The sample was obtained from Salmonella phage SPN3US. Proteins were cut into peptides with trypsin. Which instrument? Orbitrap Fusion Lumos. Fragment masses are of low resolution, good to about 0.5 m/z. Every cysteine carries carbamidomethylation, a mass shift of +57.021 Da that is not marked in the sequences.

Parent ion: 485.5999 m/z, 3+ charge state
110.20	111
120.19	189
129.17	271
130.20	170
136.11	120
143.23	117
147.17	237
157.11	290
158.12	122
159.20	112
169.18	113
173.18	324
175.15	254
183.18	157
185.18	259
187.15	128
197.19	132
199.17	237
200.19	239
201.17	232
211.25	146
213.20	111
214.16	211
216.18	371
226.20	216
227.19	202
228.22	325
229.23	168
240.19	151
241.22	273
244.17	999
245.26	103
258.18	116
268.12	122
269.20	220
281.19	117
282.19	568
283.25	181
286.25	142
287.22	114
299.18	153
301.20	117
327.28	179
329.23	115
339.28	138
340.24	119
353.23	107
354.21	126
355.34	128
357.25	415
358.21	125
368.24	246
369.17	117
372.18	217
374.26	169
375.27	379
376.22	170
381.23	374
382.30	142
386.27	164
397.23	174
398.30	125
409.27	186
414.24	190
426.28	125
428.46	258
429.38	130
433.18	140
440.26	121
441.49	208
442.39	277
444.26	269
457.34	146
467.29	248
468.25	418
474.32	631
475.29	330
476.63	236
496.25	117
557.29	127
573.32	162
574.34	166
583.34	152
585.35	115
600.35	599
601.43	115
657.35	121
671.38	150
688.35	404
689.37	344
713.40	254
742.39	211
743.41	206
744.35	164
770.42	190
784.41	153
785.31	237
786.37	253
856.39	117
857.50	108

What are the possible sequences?
SQLDLNALNELPK (confidence 99%)

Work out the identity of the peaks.
y1 147.17, b2 216.18, y2-H2O 226.20, y2 244.17, a3 301.20, b3 329.23, y3-H2O 339.28, y3 357.25, y3 M+1 358.21, b8++ 428.46, b4 444.26, y4-H2O 468.25, b5 557.29, y5-NH3 583.34, y5 600.35, y5 M+1 601.43, b6 671.38, y6 713.40, b7 742.39, y7 784.41

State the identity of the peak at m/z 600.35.
Peak m/z 600.35 -> y5: the last 5 residues (NELPK), charge 1+.

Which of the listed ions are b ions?
b2, b3, b4, b5, b6, b7 and b8.

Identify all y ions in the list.
y1, y2, y3, y5, y6 and y7.